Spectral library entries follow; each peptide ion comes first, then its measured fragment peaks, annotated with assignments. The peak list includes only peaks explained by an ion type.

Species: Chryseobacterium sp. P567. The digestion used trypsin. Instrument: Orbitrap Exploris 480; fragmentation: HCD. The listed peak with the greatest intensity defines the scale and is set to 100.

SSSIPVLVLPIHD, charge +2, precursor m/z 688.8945
110.071	33	Imm-H
147.076	7	a2+
157.061	16	b2-H2O+
169.133	52	internal PV-CO
175.071	11	b2+
183.149	7	internal IP-CO
185.165	6	internal VL-CO
197.128	48	internal PV
211.144	7	internal IP
213.160	10	internal VL
244.093	100	b3-H2O+
253.093	6	y2-H2O+
262.103	19	b3+
271.104	99	y2+
310.212	54	internal IPV
348.203	15	internal PIH
357.177	11	b4-H2O+
384.188	7	y3+
409.281	39	internal PVLV
423.297	8	internal IPVL
461.287	6	internal LPIH
463.230	9	y4-H2O+
481.240	100	y4+
522.365	14	internal PVLVL
594.324	33	y5+
619.418	11	internal PVLVLP
693.393	13	y6+
806.476	22	y7+
905.545	6	y8+
1002.597	28	y9+
ID confidence: 99%

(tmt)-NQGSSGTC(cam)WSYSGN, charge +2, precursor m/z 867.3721
133.043	20	Imm-C(cam)
133.060	93	y1+
136.075	96	Imm-Y
145.061	18	internal GS
159.091	94	Imm-W
173.056	25	y2-NH3+
190.082	42	y2+
223.108	38	internal SY-CO
230.170	13	whole tag
251.102	29	internal SY
277.114	49	y3+
338.135	11	internal SYS
344.213	20	b1+
347.117	10	internal C(cam)W
440.178	12	y4+
472.271	24	b2+
529.293	19	b3+
616.325	40	b4+
703.355	30	b5+
760.378	36	b6+
833.430	18	a7+
843.413	21	b7-H2O+
861.424	69	b7+
993.461	48	a8+
1003.444	14	b8-H2O+
1021.455	100	b8+
1179.540	30	a9+
1207.538	26	b9+
1266.578	13	a10+
1276.556	43	b10-H2O+
1294.568	33	b10+
ID confidence: 99%